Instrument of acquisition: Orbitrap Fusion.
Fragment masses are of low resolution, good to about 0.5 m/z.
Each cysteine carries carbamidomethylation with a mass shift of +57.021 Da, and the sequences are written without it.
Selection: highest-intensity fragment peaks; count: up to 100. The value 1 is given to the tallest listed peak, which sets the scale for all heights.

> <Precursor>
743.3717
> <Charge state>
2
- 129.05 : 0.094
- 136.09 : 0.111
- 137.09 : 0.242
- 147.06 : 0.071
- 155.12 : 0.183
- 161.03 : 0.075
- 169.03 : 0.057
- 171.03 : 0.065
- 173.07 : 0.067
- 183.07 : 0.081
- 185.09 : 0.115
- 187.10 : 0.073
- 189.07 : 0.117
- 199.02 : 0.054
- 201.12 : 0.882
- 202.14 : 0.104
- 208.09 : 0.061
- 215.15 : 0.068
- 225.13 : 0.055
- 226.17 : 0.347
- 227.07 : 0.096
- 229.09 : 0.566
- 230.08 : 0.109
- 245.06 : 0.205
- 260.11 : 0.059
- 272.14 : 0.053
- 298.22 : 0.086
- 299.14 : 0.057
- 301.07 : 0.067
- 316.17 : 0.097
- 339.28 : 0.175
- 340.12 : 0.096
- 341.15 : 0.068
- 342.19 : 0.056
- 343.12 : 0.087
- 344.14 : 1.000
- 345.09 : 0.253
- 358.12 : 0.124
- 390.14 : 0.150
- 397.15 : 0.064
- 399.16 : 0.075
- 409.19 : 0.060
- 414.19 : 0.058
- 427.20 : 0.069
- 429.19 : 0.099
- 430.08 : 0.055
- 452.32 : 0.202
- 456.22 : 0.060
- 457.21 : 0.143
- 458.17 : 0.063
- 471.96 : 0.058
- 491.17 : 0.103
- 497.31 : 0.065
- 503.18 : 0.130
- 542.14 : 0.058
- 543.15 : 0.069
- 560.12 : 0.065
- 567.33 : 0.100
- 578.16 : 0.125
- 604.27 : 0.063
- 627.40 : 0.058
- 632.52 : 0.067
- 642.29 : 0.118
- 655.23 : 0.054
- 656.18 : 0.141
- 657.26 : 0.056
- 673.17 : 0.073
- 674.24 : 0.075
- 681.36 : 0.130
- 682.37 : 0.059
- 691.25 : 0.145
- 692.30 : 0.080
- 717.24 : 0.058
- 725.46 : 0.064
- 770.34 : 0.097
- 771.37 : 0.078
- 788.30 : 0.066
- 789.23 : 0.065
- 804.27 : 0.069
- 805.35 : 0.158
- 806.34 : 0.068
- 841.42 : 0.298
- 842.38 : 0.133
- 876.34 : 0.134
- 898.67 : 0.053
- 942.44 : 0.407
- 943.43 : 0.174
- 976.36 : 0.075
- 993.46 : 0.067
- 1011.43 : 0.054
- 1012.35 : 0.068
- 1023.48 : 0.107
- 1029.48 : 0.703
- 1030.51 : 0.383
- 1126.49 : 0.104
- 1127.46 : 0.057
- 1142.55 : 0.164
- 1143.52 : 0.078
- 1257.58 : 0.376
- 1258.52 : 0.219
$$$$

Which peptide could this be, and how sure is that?
VEDLSTCNDLIAK(+8) (secure, 99%)

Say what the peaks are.
137.09 y1-H2O+
155.12 y1+
201.12 a2+
208.09 y2-H2O+
226.17 y2+
229.09 b2+
316.17 a3+
339.28 y3+
344.14 b3+
429.19 a4+
452.32 y4+
457.21 b4+
567.33 y5+
681.36 y6+
682.37 y6+ iso1
805.35 b7+
806.34 b7+ iso1
841.42 y7+
842.38 y7+ iso1
942.44 y8+
943.43 y8+ iso1
1011.43 y9-H2O+
1029.48 y9+
1030.51 y9+ iso1
1142.55 y10+
1143.52 y10+ iso1
1257.58 y11+
1258.52 y11+ iso1